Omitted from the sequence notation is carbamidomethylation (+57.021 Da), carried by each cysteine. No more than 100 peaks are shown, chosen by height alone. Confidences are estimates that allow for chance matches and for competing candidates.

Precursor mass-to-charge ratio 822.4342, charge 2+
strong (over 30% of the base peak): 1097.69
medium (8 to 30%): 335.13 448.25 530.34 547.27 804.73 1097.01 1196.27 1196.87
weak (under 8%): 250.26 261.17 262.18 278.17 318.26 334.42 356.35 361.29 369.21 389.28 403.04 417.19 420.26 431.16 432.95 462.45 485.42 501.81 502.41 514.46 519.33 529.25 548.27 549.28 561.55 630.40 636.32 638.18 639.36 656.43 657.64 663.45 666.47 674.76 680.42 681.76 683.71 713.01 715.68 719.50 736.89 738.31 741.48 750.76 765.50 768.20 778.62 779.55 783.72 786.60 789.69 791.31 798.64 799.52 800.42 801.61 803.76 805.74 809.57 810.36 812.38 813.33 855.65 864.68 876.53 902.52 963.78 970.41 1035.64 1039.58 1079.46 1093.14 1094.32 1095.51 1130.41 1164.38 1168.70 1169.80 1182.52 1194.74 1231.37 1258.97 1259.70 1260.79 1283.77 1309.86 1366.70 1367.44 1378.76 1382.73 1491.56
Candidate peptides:
1. NYGLVPEEDITFIK(+6) | high, 99%
Modified residues: a heavy SILAC label on K14
Theoretical neutral mass: 1642.8550 Da
Explained intensity: 46%
Backbone bonds with an ion: 4 of 13
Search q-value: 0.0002
Protein's organism: Mus musculus
Observed mass: 1642.854 Da
Order taken from the database: N1-Y2, P6-K14
Fragment matches: y9 = 1097.69; b5 = 547.27; b5-NH3 = 530.34; b4 = 448.25; b3 = 335.13; precursor-H2O 2+ = 813.33; y12 = 1366.70; a5 = 519.33; b4-NH3 = 431.16; b2 = 278.17; b5 iso1 = 548.27

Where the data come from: The sample was sourced from Mus musculus. Conditions of this sample: strain: TtT/GF; material: cultured cells; silac mix: vehicle (light) and SB431542 TGFβ receptor I inhibitor (heavy); fraction: fraction 4. Peptides were generated by digestion with trypsin. Acquired on LTQ Orbitrap. Fragment m/z values are accurate only to about 0.5.